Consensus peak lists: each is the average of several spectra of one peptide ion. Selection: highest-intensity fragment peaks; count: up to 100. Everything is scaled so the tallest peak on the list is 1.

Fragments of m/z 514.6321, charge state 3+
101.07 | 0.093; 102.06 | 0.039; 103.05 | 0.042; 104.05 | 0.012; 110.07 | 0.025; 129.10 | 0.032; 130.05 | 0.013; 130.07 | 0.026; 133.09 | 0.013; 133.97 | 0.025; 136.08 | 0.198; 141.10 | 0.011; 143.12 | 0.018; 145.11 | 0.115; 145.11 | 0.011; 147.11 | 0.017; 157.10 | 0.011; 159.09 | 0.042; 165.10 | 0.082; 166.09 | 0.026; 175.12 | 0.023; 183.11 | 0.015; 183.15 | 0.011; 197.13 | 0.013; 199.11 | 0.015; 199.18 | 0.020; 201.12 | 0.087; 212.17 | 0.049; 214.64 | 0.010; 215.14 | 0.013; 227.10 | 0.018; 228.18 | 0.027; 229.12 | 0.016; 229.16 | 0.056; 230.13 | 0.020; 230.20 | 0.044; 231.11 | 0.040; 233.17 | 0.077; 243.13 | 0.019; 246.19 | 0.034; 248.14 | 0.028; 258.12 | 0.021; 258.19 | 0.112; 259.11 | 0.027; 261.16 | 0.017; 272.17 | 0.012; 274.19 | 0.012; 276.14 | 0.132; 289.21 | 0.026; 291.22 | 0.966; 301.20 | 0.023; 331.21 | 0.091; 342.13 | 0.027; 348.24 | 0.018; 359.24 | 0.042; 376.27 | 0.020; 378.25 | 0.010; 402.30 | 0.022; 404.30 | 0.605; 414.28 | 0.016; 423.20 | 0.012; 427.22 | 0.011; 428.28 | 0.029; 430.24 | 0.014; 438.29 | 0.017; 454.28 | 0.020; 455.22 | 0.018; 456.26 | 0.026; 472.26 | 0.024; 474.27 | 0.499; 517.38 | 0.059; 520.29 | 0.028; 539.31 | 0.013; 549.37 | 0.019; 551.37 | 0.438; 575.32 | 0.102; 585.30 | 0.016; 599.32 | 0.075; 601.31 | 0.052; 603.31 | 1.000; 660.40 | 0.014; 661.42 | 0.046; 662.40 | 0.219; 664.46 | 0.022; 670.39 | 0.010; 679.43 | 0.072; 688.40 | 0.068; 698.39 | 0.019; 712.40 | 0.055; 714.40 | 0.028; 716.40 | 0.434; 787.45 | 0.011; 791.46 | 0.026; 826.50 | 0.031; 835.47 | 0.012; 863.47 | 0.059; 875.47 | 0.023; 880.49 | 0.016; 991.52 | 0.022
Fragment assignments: y1 at 291.22; y2 at 404.30; y3 at 551.37; y4 at 679.43; y5 at 826.50; b1 at 258.19; b2 at 359.24; b3 at 474.27; b4 at 603.31; b5 at 716.40; b6 at 863.47; b7 at 991.52; y1-NH3 at 274.19; y4-H2O at 661.42; y4-NH3 at 662.40; b3-H2O at 456.26; b4-H2O at 585.30; b5-H2O at 698.39; a1 at 230.20; a4 at 575.32; a5 at 688.40; a6 at 835.47; internal-EI-CO at 215.14; internal-IF-CO at 233.17; internal-EI at 243.13; internal-FQ-CO at 248.14; internal-IF at 261.16; internal-FQ at 276.14; internal-FQF at 423.20; imm Q at 101.07; imm E at 102.06; whole tag at 145.11
Best match: [iTRAQ4plex]-LTDEIFQFIK[iTRAQ4plex]
Confidence: confident, 99%
Mods: an iTRAQ 4-plex tag on the N-terminus and an iTRAQ 4-plex tag on K10
Elemental formula: C68[13C]6H116N14[15N]2O19
Calculated monoisotopic mass: 1540.8745 Da
Order not fixed by the main ion series: none

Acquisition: Organism of origin: Plasmodium falciparum. Which fragmentation method? HCD.